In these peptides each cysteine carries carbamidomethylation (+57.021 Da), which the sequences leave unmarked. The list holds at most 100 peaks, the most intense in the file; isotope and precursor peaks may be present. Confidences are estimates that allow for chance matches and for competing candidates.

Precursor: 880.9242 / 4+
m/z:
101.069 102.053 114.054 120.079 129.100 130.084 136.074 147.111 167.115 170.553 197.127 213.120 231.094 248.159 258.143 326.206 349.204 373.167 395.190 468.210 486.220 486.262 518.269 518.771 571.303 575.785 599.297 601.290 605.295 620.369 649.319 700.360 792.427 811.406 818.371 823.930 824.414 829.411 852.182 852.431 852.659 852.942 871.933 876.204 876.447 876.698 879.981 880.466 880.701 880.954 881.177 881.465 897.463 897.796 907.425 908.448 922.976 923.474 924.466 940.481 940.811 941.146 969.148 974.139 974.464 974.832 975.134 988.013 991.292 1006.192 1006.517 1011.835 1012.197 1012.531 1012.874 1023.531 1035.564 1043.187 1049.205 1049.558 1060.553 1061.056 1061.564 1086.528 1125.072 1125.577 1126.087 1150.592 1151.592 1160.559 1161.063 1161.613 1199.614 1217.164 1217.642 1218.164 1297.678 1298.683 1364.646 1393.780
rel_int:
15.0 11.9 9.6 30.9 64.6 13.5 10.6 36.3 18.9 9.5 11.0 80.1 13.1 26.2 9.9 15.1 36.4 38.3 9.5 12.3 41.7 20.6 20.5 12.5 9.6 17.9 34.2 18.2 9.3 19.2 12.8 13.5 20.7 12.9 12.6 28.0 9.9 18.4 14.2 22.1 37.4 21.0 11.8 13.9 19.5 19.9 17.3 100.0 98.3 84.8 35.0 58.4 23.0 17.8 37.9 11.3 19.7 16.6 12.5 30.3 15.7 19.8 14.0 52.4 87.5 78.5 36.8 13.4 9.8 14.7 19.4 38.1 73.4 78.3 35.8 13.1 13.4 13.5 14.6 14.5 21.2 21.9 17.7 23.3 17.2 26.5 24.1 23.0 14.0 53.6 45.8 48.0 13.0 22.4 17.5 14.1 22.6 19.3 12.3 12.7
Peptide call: [+42.0106]-MADQLTEEQIAEFKEAFSLFDKDGDGTITTK
Reliability: highly likely
Other candidates: n/a
PTMs: acetylation on the N-terminus; Molecular formula: C154H238N36O56S; Precursor mass error: +2.1 ppm; Cleavages seen: 12 of 30; Neutral mass: 3519.668 Da; Stretches of unproven order: M1-Q4, T6-I10, E12-L19, D23-D25, G26-I28
Peak annotations: y(1)+ = 147.111 | y(2)+ = 248.159 | y(3)+ = 349.204 | y(6)+ = 620.369 | y(9)+ = 907.425 | y(10)++ = 518.269 | y(11)++ = 575.785 | y(12)++ = 649.319 | y(20)++ = 1125.072 | y(21)++ = 1160.559 | y(26)+++ = 974.139 | y(27)+++ = 1011.835 | y(1)-H2O+ = 129.100 | y(1)-NH3+ = 130.084 | Imm-Q = 101.069 | Imm-E = 102.053 | Imm-F = 120.079 | y(10)++ isotope = 518.771 | y(20)++ isotope = 1125.577 | y(20)++ 2nd isotope = 1126.087 | y(21)++ isotope = 1161.063

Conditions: Biological source: Homo sapiens. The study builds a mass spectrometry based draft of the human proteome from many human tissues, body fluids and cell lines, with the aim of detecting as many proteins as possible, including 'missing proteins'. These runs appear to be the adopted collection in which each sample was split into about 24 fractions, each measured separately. Digestion: trypsin. Fragmentation used: HCD.